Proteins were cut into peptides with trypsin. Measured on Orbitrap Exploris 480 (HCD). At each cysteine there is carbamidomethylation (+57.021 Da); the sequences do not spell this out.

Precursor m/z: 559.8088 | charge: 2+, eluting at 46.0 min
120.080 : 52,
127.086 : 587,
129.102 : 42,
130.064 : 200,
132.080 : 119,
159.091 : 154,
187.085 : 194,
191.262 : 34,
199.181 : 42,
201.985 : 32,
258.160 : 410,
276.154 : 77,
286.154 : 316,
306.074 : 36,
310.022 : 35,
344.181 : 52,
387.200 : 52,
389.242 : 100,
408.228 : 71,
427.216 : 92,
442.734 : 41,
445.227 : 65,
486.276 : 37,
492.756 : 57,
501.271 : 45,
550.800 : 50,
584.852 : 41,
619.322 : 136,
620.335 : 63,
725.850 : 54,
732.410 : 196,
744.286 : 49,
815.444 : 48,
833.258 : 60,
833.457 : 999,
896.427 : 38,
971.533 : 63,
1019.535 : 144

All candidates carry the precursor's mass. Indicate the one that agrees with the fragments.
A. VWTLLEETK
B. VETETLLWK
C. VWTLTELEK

Candidate C, VWTLTELEK.

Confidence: almost certain, 99%
What each peak is: y7 at 833.457, a2 at 258.160, b2 at 286.154, y6 at 732.410, W immonium at 159.091, y8 at 1019.535, y5 at 619.322, y3 at 389.242, y2 at 276.154, y7-H2O++ at 408.228, internal TLTE at 445.227, internal LTE at 344.181, b3 at 387.200, precursor-H2O++ at 550.800, y7-H2O at 815.444, y8-H2O++ at 501.271, y1-H2O at 129.102